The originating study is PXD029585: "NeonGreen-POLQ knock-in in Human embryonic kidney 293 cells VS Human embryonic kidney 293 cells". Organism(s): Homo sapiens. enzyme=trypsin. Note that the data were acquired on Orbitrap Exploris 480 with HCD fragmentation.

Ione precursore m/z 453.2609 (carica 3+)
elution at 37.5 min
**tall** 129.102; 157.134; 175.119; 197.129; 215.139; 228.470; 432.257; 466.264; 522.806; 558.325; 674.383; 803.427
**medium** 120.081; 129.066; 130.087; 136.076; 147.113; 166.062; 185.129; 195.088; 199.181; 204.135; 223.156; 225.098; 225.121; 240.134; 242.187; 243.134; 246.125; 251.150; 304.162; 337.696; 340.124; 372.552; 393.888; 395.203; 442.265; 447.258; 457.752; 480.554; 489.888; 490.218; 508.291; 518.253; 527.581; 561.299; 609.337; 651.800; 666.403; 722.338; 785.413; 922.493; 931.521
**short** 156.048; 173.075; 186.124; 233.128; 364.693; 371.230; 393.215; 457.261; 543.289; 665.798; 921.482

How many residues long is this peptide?
A total of 11 residues.

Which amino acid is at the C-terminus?
The residue is arginine (R).

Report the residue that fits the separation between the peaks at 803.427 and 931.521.
Measured gap 128.094 versus residue mass 128.095: a match to lysine (K).

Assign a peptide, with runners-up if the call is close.
1) EIALKELEKER: secure, 99%

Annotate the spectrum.
157.134 internal-IA-28, 175.119 y1, 185.129 internal-IA, 215.139 a2, 225.121 b2-18, 242.187 internal-LK, 243.134 b2, 304.162 y2, 337.696 y5^2+, 371.230 internal-LKE, 372.552 y9^3+, 393.215 y6-18^2+, 432.257 y3, 442.265 internal-ALKE, 447.258 precursor-18^3+, 457.261 y7-18^2+, 457.752 y7-17^2+, 466.264 y7^2+, 522.806 y8^2+, 543.289 y4-18, 558.325 y9^2+, 561.299 y4, 674.383 y5, 785.413 y6-18, 803.427 y6, 931.521 y7